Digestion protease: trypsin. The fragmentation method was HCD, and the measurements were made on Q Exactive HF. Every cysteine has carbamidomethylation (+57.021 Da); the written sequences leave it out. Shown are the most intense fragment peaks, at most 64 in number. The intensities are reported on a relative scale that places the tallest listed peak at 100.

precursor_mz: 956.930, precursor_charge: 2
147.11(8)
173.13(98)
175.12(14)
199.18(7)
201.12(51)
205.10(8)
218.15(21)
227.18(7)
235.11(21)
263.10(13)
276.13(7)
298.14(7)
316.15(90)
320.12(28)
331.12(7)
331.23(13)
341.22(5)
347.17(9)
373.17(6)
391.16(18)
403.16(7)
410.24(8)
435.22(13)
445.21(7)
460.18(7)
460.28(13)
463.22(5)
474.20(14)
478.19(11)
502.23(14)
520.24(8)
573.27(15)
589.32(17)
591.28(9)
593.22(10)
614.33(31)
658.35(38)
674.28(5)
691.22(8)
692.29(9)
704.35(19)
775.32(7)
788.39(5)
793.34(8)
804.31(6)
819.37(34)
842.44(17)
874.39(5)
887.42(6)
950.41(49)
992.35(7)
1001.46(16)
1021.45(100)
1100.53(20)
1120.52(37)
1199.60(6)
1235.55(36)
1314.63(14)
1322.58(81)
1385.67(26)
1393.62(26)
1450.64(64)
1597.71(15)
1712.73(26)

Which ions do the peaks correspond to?
y1 (147.11) | y2 (218.15) | y3 (331.23) | y4 (460.28) | y5 (589.32) | y6 (704.35) | y7 (819.37) | y8 (950.41) | y9 (1021.45) | y10 (1120.52) | y11 (1235.55) | y12 (1322.58) | y13 (1393.62) | y14 (1450.64) | y15 (1597.71) | y16 (1712.73) | b2 (201.12) | b3 (316.15) | b4 (463.22) | b5 (520.24) | b6 (591.28) | b8 (793.34) | b3-H2O (298.14) | b4-H2O (445.21) | b5-H2O (502.23) | b6-H2O (573.27) | b8-H2O (775.32) | b9-H2O (874.39) | a2 (173.13) | a4 (435.22) | internal FG (205.10) | internal DF-CO (235.11) | internal DF (263.10) | internal FGA (276.13) | internal DFG (320.12) | internal GASD (331.12) | internal ASDV (373.17) | internal DFGA (391.16)

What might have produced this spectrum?
TVDFGASDVAMDDEEIAK [confident]

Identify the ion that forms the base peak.
The annotation at m/z 1021.45 is y9, which stands for the last 9 residues (AMDDEEIAK), charge 1+.

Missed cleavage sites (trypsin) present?
None.